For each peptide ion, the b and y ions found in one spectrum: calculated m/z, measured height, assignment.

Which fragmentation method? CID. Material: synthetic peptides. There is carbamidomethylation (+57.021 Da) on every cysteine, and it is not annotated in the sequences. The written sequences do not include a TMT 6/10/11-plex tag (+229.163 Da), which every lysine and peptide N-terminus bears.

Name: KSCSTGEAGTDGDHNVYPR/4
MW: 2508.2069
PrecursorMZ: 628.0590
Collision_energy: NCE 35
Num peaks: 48
272.172 9 y2
337.734 2 b2^2+
393.206 34 y6^2+
410.855 1 y11^3+
417.749 4 b3^2+
434.534 2 y12^3+
435.235 22 y3
450.720 4 y7^2+
461.265 6 b4^2+
477.548 1 y13^3+
479.230 40 y8^2+
496.555 1 y14^3+
511.789 5 b5^2+
530.238 1 y15^3+
534.303 49 y4
536.744 6 y9^2+
540.300 7 b6^2+
559.248 2 y16^3+
587.428 9 b1
604.821 42 b7^2+
612.592 60 y17^3+
615.779 26 y11^2+
621.297 12 b14^3+
640.339 17 b8^2+
641.603 5 y18^3+
648.346 34 y5
651.297 7 y12^2+
659.311 41 b15^3+
668.850 13 b9^2+
674.460 5 b2
692.334 25 b16^3+
719.374 10 b10^2+
744.329 3 y14^2+
746.688 16 b17^3+
776.888 100 b11^2+
779.039 8 b18^3+
785.405 18 y6
794.853 3 y15^2+
805.398 8 b12^2+
834.491 2 b3
838.369 3 y16^2+
862.912 67 b13^2+
900.432 1 y7
918.384 1 y17^2+
921.523 1 b4
931.441 1 b14^2+
957.454 3 y8
1072.481 2 y9

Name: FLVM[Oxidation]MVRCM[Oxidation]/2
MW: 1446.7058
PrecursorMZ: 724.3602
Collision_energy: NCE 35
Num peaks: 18
326.084 7 y2
377.239 52 b1
430.168 1 y6^2+
479.702 2 y7^2+
482.185 15 y3
490.323 57 b2
536.245 1 y8^2+
561.822 39 b7^2+
581.253 16 y4
589.391 100 b3
641.837 71 b8^2+
859.329 41 y6
867.467 22 b5
958.398 38 y7
966.535 26 b6
1071.482 40 y8
1122.636 6 b7
1282.667 3 b8

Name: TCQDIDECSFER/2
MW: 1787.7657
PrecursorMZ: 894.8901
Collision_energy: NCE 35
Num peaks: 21
331.218 4 b1
451.230 1 y3
491.249 5 b2
528.227 1 y8^2+
538.262 4 y4
619.307 6 b3
698.293 21 y5
734.334 74 b4
827.335 85 y6
847.418 20 b5
942.362 12 y7
962.445 100 b6
1055.446 64 y8
1091.488 23 b7
1170.473 10 y9
1251.518 6 b8
1298.532 3 y10
1338.550 5 b9
1458.562 10 y11
1485.619 5 b10
1614.661 18 b11

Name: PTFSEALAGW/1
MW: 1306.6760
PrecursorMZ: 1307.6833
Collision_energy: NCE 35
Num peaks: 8
428.271 2 b2
575.339 6 b3
662.371 8 b4
791.414 31 b5
862.451 61 b6
975.535 83 b7
1046.572 100 b8
1103.593 53 b9

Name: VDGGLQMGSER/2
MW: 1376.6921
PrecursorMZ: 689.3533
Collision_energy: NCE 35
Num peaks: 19
304.162 1 y2
329.239 14 b1
391.194 1 y3
444.266 73 b2
448.215 5 y4
501.287 3 b3
558.308 11 b4
579.255 7 y5
671.393 21 b5
707.314 3 y6
799.451 32 b6
820.398 3 y7
877.420 5 y8
930.492 13 b7
934.441 100 y9
987.513 8 b8
1049.468 30 y10
1074.545 5 b9
1203.588 17 b10

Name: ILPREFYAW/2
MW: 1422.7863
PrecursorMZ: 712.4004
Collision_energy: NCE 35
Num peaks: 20
205.097 3 y1
276.134 6 y2
343.254 34 b1
355.250 6 b4^2+
419.771 10 b5^2+
439.198 1 y3
456.338 35 b2
484.735 4 y7^2+
493.305 12 b6^2+
553.391 16 b3
574.837 32 b7^2+
586.266 2 y4
610.355 77 b8^2+
838.535 2 b5
871.410 3 y6
968.462 100 y7
985.603 6 b6
1081.547 70 y8
1148.667 13 b7
1219.704 19 b8

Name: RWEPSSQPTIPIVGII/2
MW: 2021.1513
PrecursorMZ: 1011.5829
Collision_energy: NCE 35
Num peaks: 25
386.271 2 b1
401.276 1 y4
572.351 2 b2
599.314 1 b8^2+
611.413 17 y6
649.838 12 b9^2+
701.393 15 b3
706.380 28 b10^2+
724.497 2 y7
754.907 12 b11^2+
798.446 3 b4
811.449 46 b12^2+
860.983 50 b13^2+
885.478 2 b5
889.494 100 b14^2+
922.597 7 y9
946.036 64 b15^2+
972.510 3 b6
1100.569 29 b7
1298.669 6 b9
1321.773 6 y13
1411.753 70 b10
1621.890 5 b12
1720.958 1 b13
1777.980 2 b14

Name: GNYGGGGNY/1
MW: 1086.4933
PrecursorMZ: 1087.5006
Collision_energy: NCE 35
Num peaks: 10
401.235 18 b2
524.210 2 y6
564.298 34 b3
621.319 27 b4
678.341 26 b5
687.273 3 y7
735.362 27 b6
792.384 28 b7
801.316 2 y8
906.427 100 b8

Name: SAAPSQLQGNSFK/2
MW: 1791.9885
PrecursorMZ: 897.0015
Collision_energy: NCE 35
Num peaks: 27
317.202 11 b1
376.276 18 y1
388.239 33 b2
459.276 56 b3
523.344 10 y2
556.329 1 b4
610.376 13 y3
643.361 6 b5
667.867 12 y10^2+
703.385 3 y11^2+
724.419 8 y4
738.904 2 y12^2+
771.420 21 b6
781.441 37 y5
884.504 13 b7
909.499 13 y6
1012.562 17 b8
1022.583 16 y7
1069.584 3 b9
1150.642 6 y8
1183.627 10 b10
1237.674 4 y9
1270.659 6 b11
1334.727 100 y10
1405.764 14 y11
1417.727 12 b12
1476.801 9 y12

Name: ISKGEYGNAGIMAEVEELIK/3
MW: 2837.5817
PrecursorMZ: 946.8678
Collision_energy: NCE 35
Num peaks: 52
343.254 5 b1
376.276 43 y1
430.286 2 b2
487.308 9 b5^2+
489.360 25 y2
544.824 3 y7^2+
568.839 6 b6^2+
580.342 1 y8^2+
597.350 4 b7^2+
602.444 19 y3
645.862 3 y9^2+
654.372 24 b8^2+
689.890 28 b9^2+
702.404 2 y10^2+
718.401 83 b10^2+
730.915 4 y11^2+
731.486 28 y4
766.434 5 y12^2+
774.943 100 b11^2+
787.544 7 b3
823.455 3 y13^2+
840.463 84 b12^2+
844.566 5 b4
851.966 4 y14^2+
860.529 48 y5
875.982 83 b13^2+
933.498 2 y15^2+
959.597 18 y6
973.608 6 b5
990.037 51 b15^2+
998.019 3 y16^2+
1026.530 2 y17^2+
1054.559 45 b16^2+
1088.640 22 y7
1119.080 74 b17^2+
1136.672 4 b6
1159.677 25 y8
1175.622 67 b18^2+
1193.693 5 b7
1205.159 2 y18^2+
1232.164 39 b19^2+
1248.675 15 y19^2+
1290.718 27 y9
1307.736 5 b8
1378.773 4 b9
1403.802 7 y10
1435.795 3 b10
1460.823 6 y11
1531.860 2 y12
1548.879 6 b11
1679.919 2 b12
1865.988 1 y15

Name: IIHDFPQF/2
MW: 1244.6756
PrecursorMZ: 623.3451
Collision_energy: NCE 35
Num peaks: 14
294.145 2 y2
343.254 3 b1
354.716 8 b4^2+
391.198 50 y3
428.250 14 b5^2+
456.338 4 b2
476.776 15 b6^2+
538.266 8 y4
540.806 40 b7^2+
593.397 7 b3
708.424 23 b4
790.352 1 y6
855.493 100 b5
952.545 12 b6

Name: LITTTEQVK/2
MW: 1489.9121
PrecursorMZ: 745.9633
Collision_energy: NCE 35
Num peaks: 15
343.254 64 b1
376.276 49 y1
456.338 51 b2
475.344 27 y2
557.386 29 b3
603.403 44 y3
658.434 17 b4
759.481 10 b5
833.493 37 y5
888.524 33 b6
934.541 43 y6
1016.583 34 b7
1035.588 100 y7
1115.651 34 b8
1148.672 65 y8

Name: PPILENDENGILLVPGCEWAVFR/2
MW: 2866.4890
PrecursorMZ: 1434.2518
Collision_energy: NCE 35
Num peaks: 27
537.360 3 b3
650.444 5 b4
678.372 5 y5
779.486 6 b5
780.424 2 y13^2+
893.529 3 b6
967.445 1 y7
1008.556 22 b7
1024.467 4 y8
1109.533 1 y19^2+
1121.520 100 y9
1137.599 5 b8
1220.588 18 y10
1251.642 7 b9
1308.663 7 b10
1333.672 11 y11
1421.747 4 b11
1446.756 9 y12
1534.831 16 b12
1559.840 2 y13
1616.862 4 y14
1647.916 26 b13
1730.905 8 y15
1746.984 41 b14
1844.037 1 b15
1859.947 12 y16
1974.974 2 y17